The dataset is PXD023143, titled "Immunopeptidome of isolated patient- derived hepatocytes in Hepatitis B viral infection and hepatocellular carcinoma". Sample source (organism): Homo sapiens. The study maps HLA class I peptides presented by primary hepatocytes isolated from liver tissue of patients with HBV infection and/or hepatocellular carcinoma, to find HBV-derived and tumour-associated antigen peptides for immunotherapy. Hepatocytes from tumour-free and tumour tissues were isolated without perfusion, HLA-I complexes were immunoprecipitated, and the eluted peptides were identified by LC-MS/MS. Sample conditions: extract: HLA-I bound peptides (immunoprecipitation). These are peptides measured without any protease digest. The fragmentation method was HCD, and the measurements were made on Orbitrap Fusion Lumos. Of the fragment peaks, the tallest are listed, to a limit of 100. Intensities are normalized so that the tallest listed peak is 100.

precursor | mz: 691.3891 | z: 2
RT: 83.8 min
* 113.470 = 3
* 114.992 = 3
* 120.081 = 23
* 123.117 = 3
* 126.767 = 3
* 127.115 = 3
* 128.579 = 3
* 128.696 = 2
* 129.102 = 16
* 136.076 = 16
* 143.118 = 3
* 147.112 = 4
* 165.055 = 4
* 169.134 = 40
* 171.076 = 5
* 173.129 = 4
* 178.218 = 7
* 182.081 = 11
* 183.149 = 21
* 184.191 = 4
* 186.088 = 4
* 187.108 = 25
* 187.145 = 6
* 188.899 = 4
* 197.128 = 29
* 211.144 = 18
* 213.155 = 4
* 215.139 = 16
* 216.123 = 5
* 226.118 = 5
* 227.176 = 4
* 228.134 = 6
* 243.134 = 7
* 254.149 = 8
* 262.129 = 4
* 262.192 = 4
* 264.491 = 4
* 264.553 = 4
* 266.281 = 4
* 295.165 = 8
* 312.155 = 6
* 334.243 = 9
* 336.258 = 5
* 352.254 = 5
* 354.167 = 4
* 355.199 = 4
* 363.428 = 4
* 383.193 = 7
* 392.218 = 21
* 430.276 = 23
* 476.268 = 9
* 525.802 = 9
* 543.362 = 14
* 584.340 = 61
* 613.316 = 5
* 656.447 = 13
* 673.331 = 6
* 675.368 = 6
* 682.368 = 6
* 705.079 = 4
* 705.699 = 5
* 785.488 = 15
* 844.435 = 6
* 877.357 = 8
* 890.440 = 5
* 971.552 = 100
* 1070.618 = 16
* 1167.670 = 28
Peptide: DVPVGEELLGRVV
Certainty: 0.99
Elemental formula: C61H104N16O20 | Calculated monoisotopic mass: 1380.7613 Da | Mass error: +1.7 ppm | Intensity explained: 42% | Backbone bonds with an ion: 7 of 12 | Source protein: ATP synthase F(1) complex subunit alpha, mitochondrial (ATP5F1A, P25705) | Location: 139-151 | Neutral mass: 1380.764 Da
Fragment annotation: 187.108: a(2), 254.149: int(PVG), 312.155: b(3), 383.193: int(PVGE), 430.276: y(4), 543.362: y(5), 584.340: y(11)^2+, 656.447: y(6), 785.488: y(7), 971.552: y(9), 1070.618: y(10), 1167.670: y(11)